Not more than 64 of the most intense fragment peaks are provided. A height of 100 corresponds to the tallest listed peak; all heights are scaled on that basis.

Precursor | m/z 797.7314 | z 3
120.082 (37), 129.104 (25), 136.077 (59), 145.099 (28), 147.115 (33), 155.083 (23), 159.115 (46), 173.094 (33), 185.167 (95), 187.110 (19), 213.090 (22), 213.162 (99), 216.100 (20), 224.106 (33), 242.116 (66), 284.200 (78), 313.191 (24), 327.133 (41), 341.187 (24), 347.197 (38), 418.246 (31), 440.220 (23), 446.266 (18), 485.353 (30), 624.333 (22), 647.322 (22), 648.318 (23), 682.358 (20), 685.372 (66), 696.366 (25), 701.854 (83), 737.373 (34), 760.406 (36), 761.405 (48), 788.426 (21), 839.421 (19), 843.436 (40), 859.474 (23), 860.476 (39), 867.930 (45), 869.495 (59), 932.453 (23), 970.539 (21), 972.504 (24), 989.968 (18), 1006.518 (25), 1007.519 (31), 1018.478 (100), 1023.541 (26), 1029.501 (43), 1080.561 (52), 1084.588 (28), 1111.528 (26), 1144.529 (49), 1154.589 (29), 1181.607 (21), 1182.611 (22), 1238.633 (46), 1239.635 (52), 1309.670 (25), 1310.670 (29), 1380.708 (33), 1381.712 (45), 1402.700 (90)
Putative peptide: RVQTEALATNYDGEFSYVAEK, probability 0.99
Modifications: none
Formula: C105H159N27O37
Matched intensity: 23%
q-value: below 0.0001
Protein match: VIT family protein (KII88_09415, A0AB35G1Y1)
Protein positions: 79-99
Protein's organism: Leuconostoc gelidum
Neutral mass: 2390.172 Da
Residues whose order the peaks leave open: R1-A6, L7-A8, G13-E14, S16-Y17, A19-E20
Peak annotations: 147.115 is y1+, 347.197 is y3+, 446.266 is y4+, 696.366 is y6+, 843.436 is y7+, 1029.501 is y9+, 1144.529 is y10+, 685.372 is b6+, 869.495 is b8+, 970.539 is b9+, 1084.588 is b10+, 624.333 is b11++, 129.104 is y1-H2O+, 120.082 is imm. F, 136.077 is imm. Y
Probably co-isolated: IVAAGTGYVLNDGSVR/2 at m/z 796.44, with 213.162 is b2+, 284.200 is b3+, 418.246 is y4+, 647.322 is y6+, 760.406 is y7+, 859.474 is y8+

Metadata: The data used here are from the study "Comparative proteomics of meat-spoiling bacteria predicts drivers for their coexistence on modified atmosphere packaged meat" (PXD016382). The sample: material: bacterial cells; medium: meat simulation medium; time: exponential growth phase. The peptides result from digestion with trypsin. The peptide ions were fragmented by HCD; the mass spectrometer was Q Exactive HF-X.